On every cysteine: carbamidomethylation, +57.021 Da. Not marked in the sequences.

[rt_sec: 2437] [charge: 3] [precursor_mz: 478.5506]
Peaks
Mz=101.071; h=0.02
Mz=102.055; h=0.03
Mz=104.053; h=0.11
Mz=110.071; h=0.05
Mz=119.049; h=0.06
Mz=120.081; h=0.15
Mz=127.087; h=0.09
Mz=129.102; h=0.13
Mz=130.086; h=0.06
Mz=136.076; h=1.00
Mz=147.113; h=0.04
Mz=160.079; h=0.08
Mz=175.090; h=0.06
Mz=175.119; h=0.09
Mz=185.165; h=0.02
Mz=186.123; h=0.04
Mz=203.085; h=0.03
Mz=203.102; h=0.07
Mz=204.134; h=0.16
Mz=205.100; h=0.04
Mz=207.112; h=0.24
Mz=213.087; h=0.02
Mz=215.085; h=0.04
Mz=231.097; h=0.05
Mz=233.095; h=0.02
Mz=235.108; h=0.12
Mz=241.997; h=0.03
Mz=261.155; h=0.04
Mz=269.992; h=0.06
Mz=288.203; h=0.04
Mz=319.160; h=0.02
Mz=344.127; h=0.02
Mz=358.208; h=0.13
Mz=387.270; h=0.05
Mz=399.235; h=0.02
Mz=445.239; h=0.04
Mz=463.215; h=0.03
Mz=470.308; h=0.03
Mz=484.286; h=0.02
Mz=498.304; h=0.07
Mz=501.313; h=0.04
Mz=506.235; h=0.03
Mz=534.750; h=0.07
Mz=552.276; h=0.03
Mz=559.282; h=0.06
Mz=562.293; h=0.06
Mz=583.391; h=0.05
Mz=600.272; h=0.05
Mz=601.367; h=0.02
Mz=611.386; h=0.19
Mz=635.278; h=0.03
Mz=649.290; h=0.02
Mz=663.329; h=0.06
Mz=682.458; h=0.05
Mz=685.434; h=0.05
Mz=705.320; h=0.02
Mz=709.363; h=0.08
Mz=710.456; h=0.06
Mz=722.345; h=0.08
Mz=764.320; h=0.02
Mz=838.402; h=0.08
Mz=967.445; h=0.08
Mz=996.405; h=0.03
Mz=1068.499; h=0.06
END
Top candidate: YAMTEEFSRDGK
Assignment confidence: very strong, 99%
Modified residues: none
Mass error: +0.5 ppm
Cleavages seen: 9 of 11
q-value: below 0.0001
Neutral mass: 1432.630 Da
Stretches of unproven order: Y1-A2, S8-R9
Annotation:
ion	m/z
imm Y	136.076
a2	207.112
y2	204.134
imm F	120.081
y1-H2O	129.102
b2	235.108
imm M	104.053
y7	838.402
y8	967.445
y6	709.363
int(TE-CO)	203.102
y9(2+)	534.750
y1-NH3	130.086
y9	1068.499
int(AM-CO)	175.090
y5	562.293
int(TE)	231.097
y10(2+)	600.272
int(MT-H2O)	215.085
int(MT-CO)	205.100
y1	147.113
y2-H2O	186.123
imm E	102.055
int(FSRD)	506.235
int(AM)	203.085
int(TE-H2O)	213.087
int(MT)	233.095
y3	319.160
Probable second peptide in the scan: LREVLVYNSPGGK (3+), giving y3 261.155, y4 358.208, b3 399.235, y5 445.239, b4 498.304, y6 559.282, b5 611.386, b6 710.456, y7 722.345

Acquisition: Sample organism: Dicentrarchus labrax. Experimental condition: material: liver; time: 85 days of feeding. Enzyme used for proteolysis: trypsin. The instrument was Q Exactive.